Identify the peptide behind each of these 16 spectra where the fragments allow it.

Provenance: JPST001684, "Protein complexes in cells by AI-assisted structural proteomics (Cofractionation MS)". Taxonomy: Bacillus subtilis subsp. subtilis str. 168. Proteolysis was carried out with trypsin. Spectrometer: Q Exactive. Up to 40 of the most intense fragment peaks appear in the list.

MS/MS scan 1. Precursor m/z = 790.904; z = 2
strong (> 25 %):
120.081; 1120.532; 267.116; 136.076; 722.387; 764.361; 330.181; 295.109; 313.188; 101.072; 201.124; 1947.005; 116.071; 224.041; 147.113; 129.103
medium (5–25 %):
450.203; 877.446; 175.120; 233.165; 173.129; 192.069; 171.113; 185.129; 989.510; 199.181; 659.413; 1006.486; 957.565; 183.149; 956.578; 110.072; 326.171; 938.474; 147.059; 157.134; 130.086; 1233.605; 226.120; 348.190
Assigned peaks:
y1 +K: 147.113
y3 +C[+71.0371]E: 450.203
y6 +SNI: 764.361
y7 +I: 877.446
y8 +E: 1006.486
y9 +N: 1120.532
y10 +I: 1233.605
b2 +IS: 201.124
b3 +F: 348.190
y1-H2O: 129.103
y1-NH3: 130.086
b3-H2O: 330.181
a2: 173.129
Imm-F: 120.081
Call: ISFINEISNIC[+71.0371]EK
Match confidence: 90%
Measured neutral mass: 1579.793 Da

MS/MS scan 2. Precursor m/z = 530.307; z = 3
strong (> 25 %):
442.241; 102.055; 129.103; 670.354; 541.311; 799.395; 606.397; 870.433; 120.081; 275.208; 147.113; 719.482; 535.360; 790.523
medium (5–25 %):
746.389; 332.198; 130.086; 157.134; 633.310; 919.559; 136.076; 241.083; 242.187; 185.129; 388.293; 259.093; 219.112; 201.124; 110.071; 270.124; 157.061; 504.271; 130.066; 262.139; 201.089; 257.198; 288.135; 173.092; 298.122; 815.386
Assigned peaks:
y1 +K: 147.113
y2 +K: 275.208
y3 +I: 388.293
y4 +F: 535.360
y5 +A: 606.397
y6 +L: 719.482
y7 +A: 790.523
y8 +E: 919.559
b4: 442.241
b5 +V: 541.311
b6 +E: 670.354
b7 +E: 799.395
b8 +A: 870.433
y1-H2O: 129.103
y1-NH3: 130.086
y2-H2O: 257.198
b2-NH3²⁺: 120.081
internal AL-CO: 157.134
internal EA-CO: 173.092
internal AL: 185.129
internal EA: 201.089
internal AF: 219.112
internal EE-H2O: 241.083
internal IK: 242.187
internal EE: 259.093
internal LAF: 332.198
Imm-E: 102.055
Call: RVADVEEALAFIKK
Match confidence: 99%
Measured neutral mass: 1587.899 Da

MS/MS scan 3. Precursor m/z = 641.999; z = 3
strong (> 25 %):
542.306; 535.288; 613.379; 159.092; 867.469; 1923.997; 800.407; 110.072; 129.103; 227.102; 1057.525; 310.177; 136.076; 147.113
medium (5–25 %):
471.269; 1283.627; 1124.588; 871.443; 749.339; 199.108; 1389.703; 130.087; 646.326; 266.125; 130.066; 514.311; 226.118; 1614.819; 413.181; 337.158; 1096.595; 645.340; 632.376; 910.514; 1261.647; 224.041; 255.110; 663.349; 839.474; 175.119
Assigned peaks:
y1 +K: 147.113
y2 +Y: 310.177
y4 +PQ: 535.288
y5 +Q: 663.349
y6 +H: 800.407
y7 +A: 871.443
y8 +W: 1057.525
y10 +PE: 1283.627
b5: 471.269
b6 +A: 542.306
b9 +VPE: 867.469
b11 +WA: 1124.588
b12 +H: 1261.647
b13 +Q: 1389.703
b15 +PQ: 1614.819
y1-H2O: 129.103
y1-NH3: 130.087
y5-NH3: 646.326
a6: 514.311
a9: 839.474
a11: 1096.595
precursor: 1923.997
internal PE-CO: 199.108
internal QP: 226.118
internal PE: 227.102
internal HQ: 266.125
internal PEW: 413.181
internal PEWAHQ: 749.339
Imm-H: 110.072
Imm-Y: 136.076
Imm-W: 159.092
Call: RTGGVAVPEWAHQPQYK
Match confidence: 99%
Measured neutral mass: 1922.975 Da

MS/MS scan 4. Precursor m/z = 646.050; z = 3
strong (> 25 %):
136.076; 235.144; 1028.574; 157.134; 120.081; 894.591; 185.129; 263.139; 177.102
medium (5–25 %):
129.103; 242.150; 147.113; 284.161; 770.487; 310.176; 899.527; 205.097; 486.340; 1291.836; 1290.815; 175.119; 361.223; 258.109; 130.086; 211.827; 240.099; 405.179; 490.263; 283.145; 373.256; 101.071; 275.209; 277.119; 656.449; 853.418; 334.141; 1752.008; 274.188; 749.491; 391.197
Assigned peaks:
y1 +K: 147.113
y2 +K: 275.209
y8: 894.591
y12: 1290.815
y16: 1752.008
b2 +LA: 185.129
b3 +G: 242.150
y1-H2O: 129.103
y1-NH3: 130.086
a2: 157.134
internal PSV: 284.161
internal GFE: 334.141
internal FEQ: 405.179
Imm-Q: 101.071
Imm-F: 120.081
Call: LAGFEQPSVLPGRLPVKK
Match confidence: 90%
Measured neutral mass: 1935.128 Da

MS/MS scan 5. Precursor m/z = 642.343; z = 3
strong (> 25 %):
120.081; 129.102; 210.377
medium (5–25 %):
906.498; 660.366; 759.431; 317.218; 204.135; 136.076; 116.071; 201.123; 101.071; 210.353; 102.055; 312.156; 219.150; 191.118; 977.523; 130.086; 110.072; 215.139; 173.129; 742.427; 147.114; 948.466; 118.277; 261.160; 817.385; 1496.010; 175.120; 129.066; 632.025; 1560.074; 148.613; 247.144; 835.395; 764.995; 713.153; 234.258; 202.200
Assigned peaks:
y1 +K: 147.114
y2 +G: 204.135
y3 +L: 317.218
y6 +NTQ: 660.366
y7 +V: 759.431
y8 +F: 906.498
y9 +A: 977.523
b8: 835.395
b9 +L: 948.466
y1-H2O: 129.102
y1-NH3: 130.086
b8-H2O: 817.385
internal SL-CO: 173.129
internal SL: 201.123
internal FV-CO: 219.150
internal FV: 247.144
Imm-Q: 101.071
Imm-E: 102.055
Imm-F: 120.081
Call: NKTAFGESLAFVNTQLGK
Match confidence: 90%
Measured neutral mass: 1924.007 Da

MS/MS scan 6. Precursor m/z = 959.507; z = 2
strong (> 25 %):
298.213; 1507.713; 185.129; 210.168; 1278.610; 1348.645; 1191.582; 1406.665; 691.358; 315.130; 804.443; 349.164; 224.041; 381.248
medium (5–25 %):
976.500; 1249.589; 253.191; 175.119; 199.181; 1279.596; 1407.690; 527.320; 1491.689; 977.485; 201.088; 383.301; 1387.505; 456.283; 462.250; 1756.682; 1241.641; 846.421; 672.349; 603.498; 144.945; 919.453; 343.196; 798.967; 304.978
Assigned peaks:
y1 +R: 175.119
y2 +C[+71.0371]: 349.164
y3 +I: 462.250
y6 +GTA: 691.358
y7 +I: 804.443
y8 +D: 919.453
y9 +G: 976.500
y11 +SQ: 1191.582
y12 +S: 1278.610
y14 +GA: 1406.665
y15 +T: 1507.713
b2 +IA: 185.129
b3 +L: 298.213
internal ITGA: 343.196
Call: IALITGASSQGDIGTAIC[+71.0371]R
Match confidence: 90%
Measured neutral mass: 1916.999 Da

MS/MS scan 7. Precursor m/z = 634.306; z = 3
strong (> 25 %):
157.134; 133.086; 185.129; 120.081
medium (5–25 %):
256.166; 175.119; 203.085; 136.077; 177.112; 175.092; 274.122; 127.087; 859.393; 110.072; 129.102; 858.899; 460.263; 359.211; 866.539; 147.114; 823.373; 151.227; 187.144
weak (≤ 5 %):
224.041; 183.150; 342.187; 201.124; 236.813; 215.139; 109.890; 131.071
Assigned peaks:
y1 +K: 147.114
y14²⁺: 823.373
y15²⁺ +A: 858.899
b2 +AL: 185.129
b3 +A: 256.166
y1-H2O: 129.102
a2: 157.134
Imm-Y: 136.077
Call: ALADAKNYVDSNYTNNK
Match confidence: 60%
Measured neutral mass: 1899.896 Da

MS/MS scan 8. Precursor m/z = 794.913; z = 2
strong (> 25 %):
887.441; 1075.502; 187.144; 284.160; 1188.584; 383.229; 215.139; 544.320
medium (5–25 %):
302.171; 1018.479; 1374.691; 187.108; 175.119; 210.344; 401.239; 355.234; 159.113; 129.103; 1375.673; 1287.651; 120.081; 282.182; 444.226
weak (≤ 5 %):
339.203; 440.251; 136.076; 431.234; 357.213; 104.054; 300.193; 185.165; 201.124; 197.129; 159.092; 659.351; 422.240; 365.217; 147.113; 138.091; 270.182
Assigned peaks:
y1 +R: 175.119
y4 +GQA: 431.234
y5 +L: 544.320
y6 +D: 659.351
y8 +PM: 887.441
y8²⁺: 444.226
y9 +M: 1018.479
y10 +G: 1075.502
y11 +I: 1188.584
y12 +V: 1287.651
y13 +S: 1374.691
b2 +TI: 215.139
b3 +S: 302.171
b4 +V: 401.239
b2-H2O: 197.129
b3-H2O: 284.160
b4-H2O: 383.229
a2: 187.144
internal SV-CO: 159.113
internal SV: 187.108
internal IS: 201.124
internal VIG: 270.182
internal ISV-H2O: 282.182
internal ISV: 300.193
internal SVIG: 357.213
Imm-M: 104.054
Call: TISVIGMPMDLGQAR
Match confidence: 99%
Measured neutral mass: 1587.811 Da

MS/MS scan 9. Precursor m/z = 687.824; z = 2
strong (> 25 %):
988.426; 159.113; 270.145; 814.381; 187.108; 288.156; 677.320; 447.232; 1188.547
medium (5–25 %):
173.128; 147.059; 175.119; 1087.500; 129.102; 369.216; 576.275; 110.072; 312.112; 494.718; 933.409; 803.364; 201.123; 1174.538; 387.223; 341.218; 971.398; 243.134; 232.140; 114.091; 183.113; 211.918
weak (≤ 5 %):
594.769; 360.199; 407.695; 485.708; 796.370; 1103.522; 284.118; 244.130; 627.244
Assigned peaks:
y1 +R: 175.119
y3 +GQ: 360.199
y4 +S: 447.232
y5 +E: 576.275
y6 +T: 677.320
y7 +H: 814.381
y7²⁺: 407.695
y8 +C[+71.0371]: 988.426
y8²⁺: 494.718
y9 +V: 1087.500
y10 +T: 1188.547
b2 +SV: 187.108
b3 +T: 288.156
b4 +V: 387.223
y7-H2O: 796.370
y8-NH3: 971.398
y8-H2O²⁺: 485.708
b3-H2O: 270.145
b4-H2O: 369.216
a2: 159.113
internal VT-CO: 173.128
internal VT-H2O: 183.113
internal VT: 201.123
internal C[+71.0371]H-CO: 284.118
internal C[+71.0371]H: 312.112
Imm-H: 110.072
Call: SVTVC[+71.0371]HTESGQR
Match confidence: 90%
Measured neutral mass: 1373.633 Da

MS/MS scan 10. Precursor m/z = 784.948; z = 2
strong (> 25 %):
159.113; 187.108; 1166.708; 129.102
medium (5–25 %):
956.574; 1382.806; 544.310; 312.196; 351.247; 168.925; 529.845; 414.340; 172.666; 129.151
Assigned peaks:
y5: 544.310
y9: 956.574
y11 +PL: 1166.708
y13 +TD: 1382.806
b2 +SV: 187.108
y1-H2O: 129.102
a2: 159.113
Call: SVTDPLTVLVGDKPK
Match confidence: 90%
Measured neutral mass: 1567.881 Da

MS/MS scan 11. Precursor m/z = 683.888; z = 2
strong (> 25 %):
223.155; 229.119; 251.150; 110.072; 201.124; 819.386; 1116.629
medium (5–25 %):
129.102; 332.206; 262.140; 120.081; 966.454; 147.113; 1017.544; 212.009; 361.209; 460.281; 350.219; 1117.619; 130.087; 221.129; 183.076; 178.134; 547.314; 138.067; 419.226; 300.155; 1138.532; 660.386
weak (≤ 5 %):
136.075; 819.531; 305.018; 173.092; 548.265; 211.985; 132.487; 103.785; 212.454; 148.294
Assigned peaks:
y1 +K: 147.113
y2 +D: 262.140
y3 +V: 361.209
y4 +V: 460.281
y5 +S: 547.314
y6 +L: 660.386
y11: 1116.629
b2 +HI: 251.150
b3 +V: 350.219
y1-H2O: 129.102
y1-NH3: 130.087
b3-H2O: 332.206
a2: 223.155
internal VT: 201.124
Imm-H: 110.072
Call: HIVTNAALSVVDK
Match confidence: 99%
Measured neutral mass: 1365.761 Da

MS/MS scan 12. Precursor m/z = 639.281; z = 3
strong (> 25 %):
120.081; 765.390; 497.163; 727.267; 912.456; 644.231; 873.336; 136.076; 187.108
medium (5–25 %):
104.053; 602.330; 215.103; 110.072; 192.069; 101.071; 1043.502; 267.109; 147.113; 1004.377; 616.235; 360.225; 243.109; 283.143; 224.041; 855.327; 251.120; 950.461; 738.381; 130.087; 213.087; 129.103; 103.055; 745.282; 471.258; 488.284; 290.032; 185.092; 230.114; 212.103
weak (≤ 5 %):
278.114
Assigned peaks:
y1 +K: 147.113
y3 +NV: 360.225
y4 +Q: 488.284
y5 +N: 602.330
y6 +Y: 765.390
y7 +F: 912.456
y8 +M: 1043.502
b2 +HE: 267.109
b4 +DD: 497.163
b5 +F: 644.231
b6 +T: 745.282
b7 +Q: 873.336
b8 +M: 1004.377
y1-H2O: 129.103
y1-NH3: 130.087
y4-NH3: 471.258
b6-H2O: 727.267
b7-H2O: 855.327
a5: 616.235
internal TQ-H2O: 212.103
internal TQ: 230.114
internal NQ: 243.109
internal YN: 278.114
Imm-Q: 101.071
Imm-M: 104.053
Imm-H: 110.072
Imm-F: 120.081
Imm-Y: 136.076
Call: HEDDFTQMFYNQNVK
Match confidence: 99%
Measured neutral mass: 1914.821 Da

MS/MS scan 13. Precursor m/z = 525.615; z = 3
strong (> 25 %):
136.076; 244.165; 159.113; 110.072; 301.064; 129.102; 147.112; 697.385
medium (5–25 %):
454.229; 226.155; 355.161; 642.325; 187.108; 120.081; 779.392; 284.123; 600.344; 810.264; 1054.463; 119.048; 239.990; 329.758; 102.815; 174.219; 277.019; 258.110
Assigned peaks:
y1 +K: 147.112
y2 +P: 244.165
y6: 600.344
y7 +P: 697.385
b5: 642.325
b6 +H: 779.392
y1-H2O: 129.102
y2-H2O: 226.155
internal EGA: 258.110
internal PEG: 284.123
internal PEGA: 355.161
internal PEGAV: 454.229
Imm-H: 110.072
Imm-Y: 136.076
Call: YDIHIHVPEGAVPK
Match confidence: 90%
Measured neutral mass: 1573.823 Da

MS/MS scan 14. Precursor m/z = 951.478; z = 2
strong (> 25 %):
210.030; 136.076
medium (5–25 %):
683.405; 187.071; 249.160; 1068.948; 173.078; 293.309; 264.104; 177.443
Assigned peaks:
y7: 683.405
b2 +GE: 187.071
Call: GEGEGTELDIAFPSPVGVK
Match confidence: 60%
Measured neutral mass: 1900.941 Da

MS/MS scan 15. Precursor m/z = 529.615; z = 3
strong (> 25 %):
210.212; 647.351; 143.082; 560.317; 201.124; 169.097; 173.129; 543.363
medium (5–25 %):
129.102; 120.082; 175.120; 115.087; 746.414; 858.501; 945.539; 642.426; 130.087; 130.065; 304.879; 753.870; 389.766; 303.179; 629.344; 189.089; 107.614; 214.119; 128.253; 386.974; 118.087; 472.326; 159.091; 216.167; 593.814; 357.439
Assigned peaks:
y1 +R: 175.120
y2 +Q: 303.179
y5 +GTV: 560.317
y6 +S: 647.351
y7 +V: 746.414
b2 +AA: 143.082
b3 +A: 214.119
y6-H2O: 629.344
a2: 115.087
internal AP: 169.097
internal TV-CO: 173.129
internal TV: 201.124
Imm-W: 159.091
Call: AAAPSWSGLVSGTVQR
Match confidence: 90%
Measured neutral mass: 1585.823 Da

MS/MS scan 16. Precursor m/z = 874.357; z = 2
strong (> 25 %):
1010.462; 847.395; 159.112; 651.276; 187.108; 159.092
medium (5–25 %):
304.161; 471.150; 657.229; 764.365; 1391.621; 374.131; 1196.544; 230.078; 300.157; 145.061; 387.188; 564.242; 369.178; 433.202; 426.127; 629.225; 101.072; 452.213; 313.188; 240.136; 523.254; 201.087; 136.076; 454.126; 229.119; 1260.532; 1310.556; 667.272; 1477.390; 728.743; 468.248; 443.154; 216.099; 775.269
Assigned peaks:
y2 +ER: 304.161
y3 +E: 433.202
y4 +M: 564.242
y5 +S: 651.276
y6 +L: 764.365
y9 +WYM[+15.9949]: 1260.532
b2 +SG: 145.061
b4 +ND: 374.131
y7-CH4SO: 847.395
y8-CH4SO: 1010.462
y9-CH4SO: 1196.544
b5-NH3: 471.150
b6-NH3: 657.229
Imm-Y: 136.076
Imm-W: 159.092
Call: SGNDNWYM[+15.9949]LSMEER
Match confidence: 99%
Measured neutral mass: 1746.699 Da